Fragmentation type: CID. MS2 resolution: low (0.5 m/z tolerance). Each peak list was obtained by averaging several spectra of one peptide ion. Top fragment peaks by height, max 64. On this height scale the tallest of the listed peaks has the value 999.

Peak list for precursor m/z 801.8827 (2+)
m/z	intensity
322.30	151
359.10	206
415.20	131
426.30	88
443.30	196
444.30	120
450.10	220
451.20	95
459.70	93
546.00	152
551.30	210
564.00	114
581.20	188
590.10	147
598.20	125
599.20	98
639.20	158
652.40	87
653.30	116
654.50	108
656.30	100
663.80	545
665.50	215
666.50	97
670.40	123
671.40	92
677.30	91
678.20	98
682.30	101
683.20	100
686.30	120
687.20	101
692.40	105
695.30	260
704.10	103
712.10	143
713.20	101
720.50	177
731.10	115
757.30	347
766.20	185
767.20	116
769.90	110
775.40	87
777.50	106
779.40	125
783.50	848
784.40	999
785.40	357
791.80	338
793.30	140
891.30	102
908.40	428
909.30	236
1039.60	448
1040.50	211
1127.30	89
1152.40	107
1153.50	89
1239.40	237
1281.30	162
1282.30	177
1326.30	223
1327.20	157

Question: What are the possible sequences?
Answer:
- YISSLMDQNTQFR	0.99

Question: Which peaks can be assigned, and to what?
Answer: 322.30 [y2], 450.10 [y3], 551.30 [y4], 663.80 [y11++], 665.50 [y5], 666.50 [y5 iso1], 677.30 [b6-H2O], 695.30 [b6], 720.50 [y12++], 908.40 [y7], 909.30 [y7 iso1], 1039.60 [y8], 1040.50 [y8 iso1], 1152.40 [y9], 1239.40 [y10]

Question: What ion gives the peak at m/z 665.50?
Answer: Assignment for m/z 665.50: y5, i.e. the last 5 residues (NTQFR), charge 1+.

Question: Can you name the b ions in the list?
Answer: b6.

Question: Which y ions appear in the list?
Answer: y2, y3, y4, y5, y7, y8, y9, y10, y11 and y12.

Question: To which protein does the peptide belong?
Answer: Probable coatomer subunit gamma (sec21, P87140), residues 256 to 268.